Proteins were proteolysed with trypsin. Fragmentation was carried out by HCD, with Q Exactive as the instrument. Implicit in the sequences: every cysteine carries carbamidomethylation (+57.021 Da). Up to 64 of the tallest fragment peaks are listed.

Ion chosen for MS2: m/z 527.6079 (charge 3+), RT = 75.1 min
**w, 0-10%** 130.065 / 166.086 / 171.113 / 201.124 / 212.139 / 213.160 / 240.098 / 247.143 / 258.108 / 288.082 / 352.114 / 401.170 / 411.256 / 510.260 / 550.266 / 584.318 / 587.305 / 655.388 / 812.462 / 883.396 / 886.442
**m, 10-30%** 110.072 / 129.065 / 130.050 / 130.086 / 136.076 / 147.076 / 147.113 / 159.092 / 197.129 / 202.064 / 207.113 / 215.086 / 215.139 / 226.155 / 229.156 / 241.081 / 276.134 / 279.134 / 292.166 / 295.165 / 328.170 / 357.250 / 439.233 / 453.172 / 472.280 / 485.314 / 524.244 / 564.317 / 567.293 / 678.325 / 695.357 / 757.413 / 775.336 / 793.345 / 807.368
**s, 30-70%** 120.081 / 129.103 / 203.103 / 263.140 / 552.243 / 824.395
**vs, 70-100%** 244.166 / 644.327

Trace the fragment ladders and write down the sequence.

The precursor ion at m/z 527.6079 carries charge 3+, so its neutral mass is 1579.802 Da.

We read the y series from the C-terminus, starting from water plus a proton (19.018):
y1 147.113: +128.095 = K
y2 244.166: +97.053 = P
y3 357.250: +113.084 = L/I
y4 472.280: +115.030 = D
y5 587.305: +115.025 = D
y6 644.327: +57.022 = G
y7 757.413: +113.086 = L/I
Step from the last y ion to MH+: 823.40 = a gap, not read here

In the b series, reading runs from the N-terminus and begins at a proton (1.007):
b2 292.166: +291.159 = a gap, perhaps K + Y
b3 439.233: +147.067 = F
b4 567.293: +128.060 = Q
b5 695.357: +128.064 = Q
b6 824.395: +129.038 = E

From these steps alone: (291.159 Da)FQQELGDDLPK. I and L are not distinguished.

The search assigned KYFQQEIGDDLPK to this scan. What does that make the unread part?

Gap 291.159 -> KY (291.158)
The peptide's calculated mass is 1579.788 Da.

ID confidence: high
Ion assignments: y1 (147.113) | y2 (244.166) | y3 (357.250) | y4 (472.280) | y5 (587.305) | y6 (644.327) | y7 (757.413) | b2 (292.166) | b3 (439.233) | b4 (567.293) | b5 (695.357) | b6 (824.395) | y1-H2O (129.103) | y1-NH3 (130.086) | y2-H2O (226.155) | b4-NH3 (550.266) | b5-NH3 (678.325) | b6-NH3 (807.368) | int(IG) (171.113) | int(QE-H2O) (240.098) | int(QE) (258.108) | int(FQ) (276.134) | int(GDD) (288.082) | int(IGDD) (401.170) | imm(F) (120.081) | imm(Y) (136.076)